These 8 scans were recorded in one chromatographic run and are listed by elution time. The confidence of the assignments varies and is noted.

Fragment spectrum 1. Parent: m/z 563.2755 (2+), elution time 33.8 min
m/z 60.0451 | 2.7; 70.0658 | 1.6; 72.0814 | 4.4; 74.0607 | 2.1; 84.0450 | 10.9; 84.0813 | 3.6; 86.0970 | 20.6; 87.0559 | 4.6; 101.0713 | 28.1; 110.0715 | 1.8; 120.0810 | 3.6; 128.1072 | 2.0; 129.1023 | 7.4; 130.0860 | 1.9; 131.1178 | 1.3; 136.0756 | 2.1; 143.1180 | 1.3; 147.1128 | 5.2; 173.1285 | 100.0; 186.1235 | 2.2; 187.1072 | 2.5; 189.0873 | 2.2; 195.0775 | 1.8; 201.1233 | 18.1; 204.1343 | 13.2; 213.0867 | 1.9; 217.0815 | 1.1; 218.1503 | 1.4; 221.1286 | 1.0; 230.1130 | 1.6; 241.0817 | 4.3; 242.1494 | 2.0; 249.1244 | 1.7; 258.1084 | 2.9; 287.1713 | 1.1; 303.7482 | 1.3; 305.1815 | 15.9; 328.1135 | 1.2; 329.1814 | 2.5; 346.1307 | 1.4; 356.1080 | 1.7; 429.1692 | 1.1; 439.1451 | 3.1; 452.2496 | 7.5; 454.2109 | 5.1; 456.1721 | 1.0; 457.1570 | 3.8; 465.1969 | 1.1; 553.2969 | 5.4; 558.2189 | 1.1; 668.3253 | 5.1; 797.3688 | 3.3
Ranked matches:
#1 SLQEDTFTGK (prob. 0.99)
Precursor neutral mass: 1124.536 Da
Identified fragments: 60.05 [a1], 74.06 [imm T], 84.05 [imm E-H2O], 84.08 [imm K-NH3], 86.10 [imm L/I], 101.07 [imm Q], 120.08 [imm F], 129.10 [y1-H2O], 130.09 [y1-NH3], 147.11 [y1], 173.13 [a2], 186.12 [y2-H2O], 187.11 [y2-NH3], 189.09 [internal DT-CO], 201.12 [b2], 204.13 [y2], 217.08 [internal DT], 221.13 [internal TF-CO], 230.11 [internal QE-CO], 242.15 [internal LQ], 249.12 [internal TF], 258.11 [internal QE], 287.17 [y3-H2O], 305.18 [y3], 329.18 [b3], 452.25 [y4], 454.21 [y8-H2O++], 465.20 [internal DTFT], 553.30 [y5], 668.33 [y6], 797.37 [y7]

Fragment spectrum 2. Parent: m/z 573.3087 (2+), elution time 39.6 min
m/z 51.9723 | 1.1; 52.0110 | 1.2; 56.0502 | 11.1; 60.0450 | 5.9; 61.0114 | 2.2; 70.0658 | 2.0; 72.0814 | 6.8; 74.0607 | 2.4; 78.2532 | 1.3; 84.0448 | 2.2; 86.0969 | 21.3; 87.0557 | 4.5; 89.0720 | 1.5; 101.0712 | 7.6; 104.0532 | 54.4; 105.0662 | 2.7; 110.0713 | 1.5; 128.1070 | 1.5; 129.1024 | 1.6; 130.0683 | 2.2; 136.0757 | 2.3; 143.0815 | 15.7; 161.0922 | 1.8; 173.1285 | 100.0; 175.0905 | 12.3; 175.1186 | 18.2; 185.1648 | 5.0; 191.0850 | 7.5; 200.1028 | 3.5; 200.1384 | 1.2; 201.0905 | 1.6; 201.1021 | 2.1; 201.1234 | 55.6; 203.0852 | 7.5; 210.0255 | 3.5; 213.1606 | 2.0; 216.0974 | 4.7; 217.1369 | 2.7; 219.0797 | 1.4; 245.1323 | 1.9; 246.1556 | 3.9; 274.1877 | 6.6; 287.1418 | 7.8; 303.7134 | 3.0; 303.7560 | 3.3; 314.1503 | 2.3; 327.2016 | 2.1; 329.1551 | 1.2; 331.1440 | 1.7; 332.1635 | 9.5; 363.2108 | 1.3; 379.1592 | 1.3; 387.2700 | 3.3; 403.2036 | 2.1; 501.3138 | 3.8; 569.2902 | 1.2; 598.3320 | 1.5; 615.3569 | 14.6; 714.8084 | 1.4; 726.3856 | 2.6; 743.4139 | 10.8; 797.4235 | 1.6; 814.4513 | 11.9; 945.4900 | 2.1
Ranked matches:
#1 SLMAQNNLVR (prob. 0.99)
Precursor neutral mass: 1144.603 Da
Identified fragments: 60.05 [a1], 72.08 [imm V], 84.04 [imm Q-NH3], 86.10 [imm L/I], 87.06 [imm N], 101.07 [imm Q], 104.05 [imm M], 173.13 [a2], 175.09 [internal MA-CO], 175.12 [y1], 185.16 [internal LV-CO], 200.10 [internal AQ], 201.12 [b2], 203.09 [internal MA], 213.16 [internal LV], 217.14 [internal LM-CO], 245.13 [internal LM], 274.19 [y2], 314.15 [b3-H2O], 327.20 [internal NLV], 331.14 [internal MAQ], 332.16 [b3], 387.27 [y3], 403.20 [b4], 501.31 [y4], 598.33 [y5-NH3], 615.36 [y5], 726.39 [y6-NH3], 743.41 [y6], 797.42 [y7-NH3], 814.45 [y7], 945.49 [y8]

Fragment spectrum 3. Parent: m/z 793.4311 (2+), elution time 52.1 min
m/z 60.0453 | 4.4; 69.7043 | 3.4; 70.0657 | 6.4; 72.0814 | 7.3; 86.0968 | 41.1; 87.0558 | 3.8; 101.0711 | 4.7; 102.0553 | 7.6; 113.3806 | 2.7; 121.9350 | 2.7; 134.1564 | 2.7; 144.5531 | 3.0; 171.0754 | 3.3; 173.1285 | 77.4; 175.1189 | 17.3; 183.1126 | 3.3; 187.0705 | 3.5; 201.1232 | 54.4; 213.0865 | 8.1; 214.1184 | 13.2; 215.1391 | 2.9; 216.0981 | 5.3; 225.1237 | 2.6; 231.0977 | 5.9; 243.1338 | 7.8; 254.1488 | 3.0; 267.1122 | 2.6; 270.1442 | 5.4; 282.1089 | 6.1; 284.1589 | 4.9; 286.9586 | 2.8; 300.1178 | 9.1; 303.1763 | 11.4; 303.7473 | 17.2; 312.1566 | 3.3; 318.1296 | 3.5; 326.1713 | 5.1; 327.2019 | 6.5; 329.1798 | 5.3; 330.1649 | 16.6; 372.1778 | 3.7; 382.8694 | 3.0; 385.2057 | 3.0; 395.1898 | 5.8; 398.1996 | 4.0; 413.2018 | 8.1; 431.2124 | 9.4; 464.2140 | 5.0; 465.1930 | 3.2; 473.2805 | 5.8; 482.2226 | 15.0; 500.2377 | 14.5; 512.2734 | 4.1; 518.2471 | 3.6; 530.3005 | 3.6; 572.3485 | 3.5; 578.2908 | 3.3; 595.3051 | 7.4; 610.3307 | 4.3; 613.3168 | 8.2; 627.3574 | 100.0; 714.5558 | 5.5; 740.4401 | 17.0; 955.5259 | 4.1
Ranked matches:
#1 SIETSLSQIPNLQR (prob. 0.99)
Precursor neutral mass: 1584.848 Da
Identified fragments: 60.05 [a1], 70.07 [imm P], 86.10 [imm L/I], 87.06 [imm N], 101.07 [imm Q], 102.06 [imm E], 173.13 [a2], 175.12 [y1], 183.11 [b2-H2O], 201.12 [b2], 213.09 [internal ET-H2O], 215.14 [internal IE-CO], 216.10 [internal SQ], 225.12 [internal IE-H2O], 231.10 [internal ET], 243.13 [internal IE], 300.12 [internal ETS-H2O], 303.18 [y2], 312.16 [b3-H2O], 318.13 [internal ETS], 329.18 [internal LSQ], 330.16 [b3], 413.20 [b4-H2O], 431.21 [b4], 500.24 [b5-H2O], 518.25 [b5], 530.30 [y4], 610.33 [y5-NH3], 613.32 [b6-H2O], 627.36 [y5], 740.44 [y6], 955.53 [y8]

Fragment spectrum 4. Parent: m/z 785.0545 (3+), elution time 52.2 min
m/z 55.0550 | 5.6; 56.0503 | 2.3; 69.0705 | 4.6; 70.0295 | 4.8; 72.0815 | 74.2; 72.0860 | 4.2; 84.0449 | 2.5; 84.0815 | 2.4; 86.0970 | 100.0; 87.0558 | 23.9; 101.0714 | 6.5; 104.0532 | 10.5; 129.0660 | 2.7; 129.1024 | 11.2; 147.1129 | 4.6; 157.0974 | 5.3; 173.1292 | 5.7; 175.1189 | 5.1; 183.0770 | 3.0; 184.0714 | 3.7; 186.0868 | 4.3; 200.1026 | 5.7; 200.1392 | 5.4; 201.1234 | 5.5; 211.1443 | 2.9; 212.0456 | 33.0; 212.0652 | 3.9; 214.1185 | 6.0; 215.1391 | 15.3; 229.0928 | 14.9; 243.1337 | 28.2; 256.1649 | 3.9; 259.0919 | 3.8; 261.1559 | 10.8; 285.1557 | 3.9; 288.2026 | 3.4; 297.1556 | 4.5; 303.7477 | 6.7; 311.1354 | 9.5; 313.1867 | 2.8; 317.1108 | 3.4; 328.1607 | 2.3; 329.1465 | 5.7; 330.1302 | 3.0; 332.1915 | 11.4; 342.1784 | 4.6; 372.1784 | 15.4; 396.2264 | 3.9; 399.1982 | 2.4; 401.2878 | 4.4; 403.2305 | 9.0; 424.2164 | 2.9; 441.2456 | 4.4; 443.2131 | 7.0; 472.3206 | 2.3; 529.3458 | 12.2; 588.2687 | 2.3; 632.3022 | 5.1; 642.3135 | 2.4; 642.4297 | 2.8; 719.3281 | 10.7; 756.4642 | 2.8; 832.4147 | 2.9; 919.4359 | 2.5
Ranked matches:
#1 VGVGQYTSMAVNNISLSNDAANK (prob. 0.99)
Precursor neutral mass: 2352.142 Da
Identified fragments: 72.08 [imm V], 84.04 [imm Q-NH3], 84.08 [imm K-NH3], 86.10 [imm L/I], 87.06 [imm N], 101.07 [imm Q], 104.05 [imm M], 129.10 [a2], 147.11 [y1], 157.10 [b2], 173.13 [internal IS-CO], 186.09 [internal GQ], 201.12 [internal IS], 214.12 [internal VN], 229.09 [internal NN], 256.16 [b3], 261.16 [y2], 285.16 [internal VGQ], 313.19 [b4], 317.11 [internal SND], 328.16 [internal VNN], 332.19 [y3], 342.18 [internal NNI], 399.20 [internal AVNN], 403.23 [y4], 424.22 [b5-NH3], 441.25 [b5], 632.30 [y6], 719.33 [y7], 832.41 [y8], 919.44 [y9]

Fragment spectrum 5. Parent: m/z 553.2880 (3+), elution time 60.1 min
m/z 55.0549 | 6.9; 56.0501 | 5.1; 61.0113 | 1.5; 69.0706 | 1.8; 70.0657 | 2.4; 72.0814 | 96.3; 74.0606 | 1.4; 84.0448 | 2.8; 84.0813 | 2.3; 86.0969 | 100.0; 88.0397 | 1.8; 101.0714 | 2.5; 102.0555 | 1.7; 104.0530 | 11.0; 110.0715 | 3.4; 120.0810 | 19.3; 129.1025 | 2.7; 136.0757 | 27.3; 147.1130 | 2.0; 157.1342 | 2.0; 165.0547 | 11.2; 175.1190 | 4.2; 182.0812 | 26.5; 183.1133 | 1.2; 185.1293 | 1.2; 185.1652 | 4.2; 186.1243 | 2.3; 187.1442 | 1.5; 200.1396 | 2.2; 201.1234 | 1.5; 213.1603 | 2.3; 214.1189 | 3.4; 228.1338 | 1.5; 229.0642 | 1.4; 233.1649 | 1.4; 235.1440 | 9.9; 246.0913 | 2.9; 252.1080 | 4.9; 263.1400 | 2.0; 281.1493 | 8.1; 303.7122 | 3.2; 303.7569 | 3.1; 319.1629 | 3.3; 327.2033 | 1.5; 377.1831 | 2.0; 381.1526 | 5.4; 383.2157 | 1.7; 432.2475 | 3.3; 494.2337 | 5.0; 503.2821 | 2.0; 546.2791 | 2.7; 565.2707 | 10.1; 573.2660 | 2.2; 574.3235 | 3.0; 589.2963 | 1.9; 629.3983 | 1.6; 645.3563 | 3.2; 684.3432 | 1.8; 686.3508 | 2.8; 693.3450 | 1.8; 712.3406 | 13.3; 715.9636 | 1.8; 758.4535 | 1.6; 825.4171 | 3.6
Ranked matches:
#1 QAALWDQVKDELNK (prob. 0.45)
Precursor neutral mass: 1656.842 Da
Identified fragments: 72.08 [imm V], 74.06 [y1++], 84.04 [imm E-H2O], 84.08 [imm K-NH3], 86.10 [imm L/I], 88.04 [imm D], 101.07 [a1], 102.06 [imm E], 129.10 [y1-H2O], 147.11 [y1], 157.13 [internal AL-CO], 185.13 [internal AL], 200.14 [internal QV-CO], 228.13 [internal QV], 503.28 [y4]
Apparently also in the isolation window: DKGASNILVLAAAIGDK, 3+, precursor 552.65. Ions: 319.16 [y3], 432.25 [y4], 573.27 [b6], 574.32 [y6], 645.36 [y7], 686.35 [b7]

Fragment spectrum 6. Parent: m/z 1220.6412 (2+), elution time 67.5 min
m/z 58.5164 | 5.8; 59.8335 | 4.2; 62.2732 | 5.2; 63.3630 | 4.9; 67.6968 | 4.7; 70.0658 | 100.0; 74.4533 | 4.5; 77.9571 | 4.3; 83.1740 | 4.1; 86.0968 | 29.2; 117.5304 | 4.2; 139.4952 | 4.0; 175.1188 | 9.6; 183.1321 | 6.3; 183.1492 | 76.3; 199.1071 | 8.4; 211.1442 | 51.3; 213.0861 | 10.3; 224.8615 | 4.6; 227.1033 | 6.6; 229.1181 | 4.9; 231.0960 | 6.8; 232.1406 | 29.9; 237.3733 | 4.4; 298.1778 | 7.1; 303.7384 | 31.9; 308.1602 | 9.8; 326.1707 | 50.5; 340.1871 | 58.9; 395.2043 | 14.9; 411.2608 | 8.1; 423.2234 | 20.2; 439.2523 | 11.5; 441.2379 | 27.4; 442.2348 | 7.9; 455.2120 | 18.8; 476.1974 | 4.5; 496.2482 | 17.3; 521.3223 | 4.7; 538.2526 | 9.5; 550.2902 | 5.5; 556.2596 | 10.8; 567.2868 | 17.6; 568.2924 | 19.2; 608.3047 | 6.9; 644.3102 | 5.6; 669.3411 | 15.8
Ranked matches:
#1 IDPIETPEGPNIGLINSLATYGR (prob. 0.90)
Precursor neutral mass: 2439.268 Da
Identified fragments: 70.07 [imm P], 86.10 [imm L/I], 175.12 [y1], 183.15 [internal PI-CO], 199.11 [internal TP], 211.14 [internal PI], 213.09 [internal DP], 227.10 [internal PE], 229.12 [b2], 231.10 [internal ET], 232.14 [y2], 298.18 [a3], 308.16 [b3-H2O], 326.17 [b3], 340.19 [internal PIE], 395.20 [y3], 411.26 [a4], 439.25 [b4], 455.21 [internal DPIE], 496.25 [y4], 550.29 [b5-H2O], 567.29 [y5], 568.29 [b5], 608.30 [internal PEGPNI], 669.34 [b6]

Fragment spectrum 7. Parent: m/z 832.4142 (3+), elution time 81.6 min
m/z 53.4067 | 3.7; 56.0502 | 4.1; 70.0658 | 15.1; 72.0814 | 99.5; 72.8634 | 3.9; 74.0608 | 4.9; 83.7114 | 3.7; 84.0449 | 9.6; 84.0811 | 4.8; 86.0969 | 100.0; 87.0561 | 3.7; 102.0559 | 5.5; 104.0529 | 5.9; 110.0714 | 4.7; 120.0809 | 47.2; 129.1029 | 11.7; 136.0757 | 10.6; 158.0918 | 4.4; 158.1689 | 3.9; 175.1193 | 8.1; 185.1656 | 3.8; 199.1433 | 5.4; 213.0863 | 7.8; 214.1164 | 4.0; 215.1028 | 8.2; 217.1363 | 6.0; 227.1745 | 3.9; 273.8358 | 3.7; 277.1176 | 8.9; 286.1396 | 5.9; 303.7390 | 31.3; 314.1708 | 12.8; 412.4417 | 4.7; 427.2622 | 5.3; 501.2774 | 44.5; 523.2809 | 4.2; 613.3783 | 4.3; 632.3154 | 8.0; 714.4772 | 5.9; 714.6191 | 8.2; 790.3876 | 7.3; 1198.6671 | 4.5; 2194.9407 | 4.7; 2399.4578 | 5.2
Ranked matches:
#1 IMGM[Oxidation]VDGVLLVVDAFEGTMPQTR (prob. 0.35)
#2 IM[Oxidation]GMVDGVLLVVDAFEGTMPQTR (prob. 0.25)
The fragments leave the site open.
Precursor neutral mass: 2494.221 Da
Identified fragments, taking the likeliest candidate: 70.07 [imm P], 72.08 [imm V], 74.06 [imm T], 84.04 [imm E-H2O], 86.10 [imm L/I], 102.06 [imm E], 104.05 [imm M], 120.08 [imm F], 158.09 [y1-NH3], 175.12 [y1], 199.14 [internal VV], 215.10 [internal VD], 217.14 [a2], 227.17 [internal LL], 277.12 [internal FE], 286.14 [internal VDA], 314.17 [internal VVD], 501.28 [y4], 632.32 [y5], 790.39 [y7]

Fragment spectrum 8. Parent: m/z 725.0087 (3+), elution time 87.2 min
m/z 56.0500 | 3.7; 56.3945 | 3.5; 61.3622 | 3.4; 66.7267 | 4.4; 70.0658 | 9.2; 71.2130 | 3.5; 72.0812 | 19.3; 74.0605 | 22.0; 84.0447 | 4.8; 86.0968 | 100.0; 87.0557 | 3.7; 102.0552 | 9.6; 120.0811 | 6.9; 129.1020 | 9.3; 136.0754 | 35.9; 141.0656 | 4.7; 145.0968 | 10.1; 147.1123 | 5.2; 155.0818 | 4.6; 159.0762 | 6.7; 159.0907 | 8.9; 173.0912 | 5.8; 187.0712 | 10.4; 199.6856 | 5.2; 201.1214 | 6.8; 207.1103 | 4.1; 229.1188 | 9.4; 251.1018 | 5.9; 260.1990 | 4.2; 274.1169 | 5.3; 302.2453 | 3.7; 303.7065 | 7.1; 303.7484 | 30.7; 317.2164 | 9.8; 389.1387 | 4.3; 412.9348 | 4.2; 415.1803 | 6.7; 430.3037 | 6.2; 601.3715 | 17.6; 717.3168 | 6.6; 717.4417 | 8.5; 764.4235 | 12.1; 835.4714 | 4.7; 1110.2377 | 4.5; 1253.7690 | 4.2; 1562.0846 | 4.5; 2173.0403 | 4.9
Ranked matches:
#1 ADIDYSWDEAATAYGNLGIK (prob. 0.90)
Precursor neutral mass: 2172.004 Da
Identified fragments: 74.06 [y1++], 84.04 [imm E-H2O], 86.10 [imm L/I], 87.06 [imm N], 102.06 [imm E], 129.10 [y1-H2O], 136.08 [imm Y], 145.10 [internal AT-CO], 147.11 [y1], 155.08 [internal AT-H2O], 159.08 [a2], 159.09 [imm W], 173.09 [internal AT], 187.07 [b2], 201.12 [internal DI-CO], 229.12 [internal DI], 251.10 [internal YS], 260.20 [y2], 274.12 [internal SW], 317.22 [y3], 415.18 [b4], 430.30 [y4], 601.37 [y6], 764.42 [y7], 835.47 [y8]

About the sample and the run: The sample was sourced from Fructobacillus tropaeoli. Experimental condition: strain: CRL 2034; material: cell-free extract; medium: MRSf; time: 24 h growth; extract: size-exclusion chromatography selenium peak fraction, trypsin digest. Peptides were generated by digestion with trypsin. Fragmentation: HCD; instrument: Q Exactive HF.